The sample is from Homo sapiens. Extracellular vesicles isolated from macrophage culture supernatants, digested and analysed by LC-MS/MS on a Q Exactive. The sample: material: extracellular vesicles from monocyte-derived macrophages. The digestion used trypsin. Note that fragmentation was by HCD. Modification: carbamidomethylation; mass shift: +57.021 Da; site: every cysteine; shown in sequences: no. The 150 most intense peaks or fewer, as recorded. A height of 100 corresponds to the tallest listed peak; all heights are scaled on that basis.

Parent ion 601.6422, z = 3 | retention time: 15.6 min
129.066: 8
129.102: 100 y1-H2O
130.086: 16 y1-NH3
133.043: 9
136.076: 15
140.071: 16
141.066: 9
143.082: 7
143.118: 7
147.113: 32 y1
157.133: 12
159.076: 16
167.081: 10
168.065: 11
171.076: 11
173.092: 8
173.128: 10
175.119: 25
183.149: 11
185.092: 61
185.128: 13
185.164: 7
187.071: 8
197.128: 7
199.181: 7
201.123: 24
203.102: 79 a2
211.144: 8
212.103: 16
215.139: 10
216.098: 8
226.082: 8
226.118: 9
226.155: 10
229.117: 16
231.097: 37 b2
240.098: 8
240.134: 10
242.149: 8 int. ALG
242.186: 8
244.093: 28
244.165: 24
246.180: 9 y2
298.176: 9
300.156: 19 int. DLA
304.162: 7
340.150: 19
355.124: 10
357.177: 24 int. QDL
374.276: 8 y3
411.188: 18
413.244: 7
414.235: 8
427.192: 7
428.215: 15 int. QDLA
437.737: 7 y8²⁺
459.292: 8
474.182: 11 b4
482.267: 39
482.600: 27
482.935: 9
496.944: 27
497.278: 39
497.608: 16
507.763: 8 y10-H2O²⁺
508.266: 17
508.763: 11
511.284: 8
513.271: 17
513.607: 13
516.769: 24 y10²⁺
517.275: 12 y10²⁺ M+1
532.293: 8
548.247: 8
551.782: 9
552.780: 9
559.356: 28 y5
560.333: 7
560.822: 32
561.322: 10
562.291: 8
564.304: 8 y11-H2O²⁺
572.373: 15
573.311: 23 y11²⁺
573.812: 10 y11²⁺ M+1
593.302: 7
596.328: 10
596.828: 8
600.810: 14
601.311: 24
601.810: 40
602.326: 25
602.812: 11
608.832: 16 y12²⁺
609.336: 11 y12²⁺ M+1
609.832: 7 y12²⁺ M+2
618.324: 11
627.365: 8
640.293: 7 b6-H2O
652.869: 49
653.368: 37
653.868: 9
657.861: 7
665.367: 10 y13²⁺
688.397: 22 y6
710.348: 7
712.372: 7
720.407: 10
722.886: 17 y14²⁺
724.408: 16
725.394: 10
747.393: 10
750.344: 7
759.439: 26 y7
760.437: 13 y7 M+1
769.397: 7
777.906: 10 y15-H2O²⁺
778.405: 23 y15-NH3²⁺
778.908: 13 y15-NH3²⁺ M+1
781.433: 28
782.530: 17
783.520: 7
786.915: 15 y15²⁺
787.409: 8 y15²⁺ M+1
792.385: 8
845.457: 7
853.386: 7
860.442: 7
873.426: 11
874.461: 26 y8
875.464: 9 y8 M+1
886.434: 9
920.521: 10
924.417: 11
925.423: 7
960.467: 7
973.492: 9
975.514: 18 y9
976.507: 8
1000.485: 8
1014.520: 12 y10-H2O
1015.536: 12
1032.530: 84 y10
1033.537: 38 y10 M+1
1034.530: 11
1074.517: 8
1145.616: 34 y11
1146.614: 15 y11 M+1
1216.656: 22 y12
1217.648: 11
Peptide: TEQDLALGTDAEGQKVK (prob. 99%)
Precursor mass error: -0.6 ppm
Bond coverage: 14 of 16
Taxon: Homo sapiens